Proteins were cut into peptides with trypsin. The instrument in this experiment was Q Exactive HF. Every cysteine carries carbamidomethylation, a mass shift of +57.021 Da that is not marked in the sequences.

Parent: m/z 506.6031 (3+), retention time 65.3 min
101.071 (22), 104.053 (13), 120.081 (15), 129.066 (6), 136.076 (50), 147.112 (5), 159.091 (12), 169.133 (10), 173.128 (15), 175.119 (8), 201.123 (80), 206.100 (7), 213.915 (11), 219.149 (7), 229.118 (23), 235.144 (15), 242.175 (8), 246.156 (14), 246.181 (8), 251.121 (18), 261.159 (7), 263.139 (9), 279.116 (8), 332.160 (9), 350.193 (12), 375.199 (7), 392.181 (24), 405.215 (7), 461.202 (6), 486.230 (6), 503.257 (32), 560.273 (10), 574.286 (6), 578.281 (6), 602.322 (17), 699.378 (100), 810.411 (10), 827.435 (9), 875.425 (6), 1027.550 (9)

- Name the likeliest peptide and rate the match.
  DLYVSIQPVQEAR
Match confidence: 0.99
Alternative assignments: none

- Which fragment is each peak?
  Q immonium 101.071 | Y immonium 136.076 | y1 175.119 | a2 201.123 | b2 229.118 | internal YV-CO 235.144 | y2 246.156 | internal YV 263.139 | y6++ 350.193 | y3 375.199 | b3 392.181 | y7-H2O++ 405.215 | y4-NH3 486.230 | y4 503.257 | b5-H2O 560.273 | b5 578.281 | y5 602.322 | y6 699.378 | y7-NH3 810.411 | y7 827.435 | y9 1027.550

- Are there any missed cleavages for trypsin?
  There are none.